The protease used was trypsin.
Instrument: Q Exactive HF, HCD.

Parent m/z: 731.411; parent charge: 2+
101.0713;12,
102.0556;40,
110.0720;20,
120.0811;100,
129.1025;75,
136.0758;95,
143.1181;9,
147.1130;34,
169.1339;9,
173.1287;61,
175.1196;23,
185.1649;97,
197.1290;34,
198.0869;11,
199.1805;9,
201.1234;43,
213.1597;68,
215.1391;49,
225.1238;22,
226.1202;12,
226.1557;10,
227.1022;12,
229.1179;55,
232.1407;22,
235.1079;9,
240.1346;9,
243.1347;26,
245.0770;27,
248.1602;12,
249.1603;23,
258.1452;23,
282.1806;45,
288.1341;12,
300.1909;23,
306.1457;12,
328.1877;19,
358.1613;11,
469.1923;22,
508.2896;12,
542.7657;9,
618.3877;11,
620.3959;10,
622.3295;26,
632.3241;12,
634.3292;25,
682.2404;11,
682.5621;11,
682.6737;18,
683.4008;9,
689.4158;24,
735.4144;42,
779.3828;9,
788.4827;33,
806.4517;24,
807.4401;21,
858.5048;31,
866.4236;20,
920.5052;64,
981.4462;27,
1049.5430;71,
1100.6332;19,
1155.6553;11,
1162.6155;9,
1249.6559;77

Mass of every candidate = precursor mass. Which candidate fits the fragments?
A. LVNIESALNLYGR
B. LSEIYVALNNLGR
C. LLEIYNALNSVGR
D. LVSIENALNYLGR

D, peptide LVSIENALNYLGR. The number of matched b and y ions is 8 for A, 3 for B, 2 for C and 12 for D.

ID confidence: 99%
Interpreted peaks:
  175.1196 y1
  232.1407 y2
  508.2896 y4
  622.3295 y5
  735.4144 y6
  806.4517 y7
  920.5052 y8
  1049.5430 y9
  1162.6155 y10
  1249.6559 y11
  213.1597 b2
  300.1909 b3
  282.1806 b3-H2O
  185.1649 a2
  102.0556 immonium E
  136.0758 immonium Y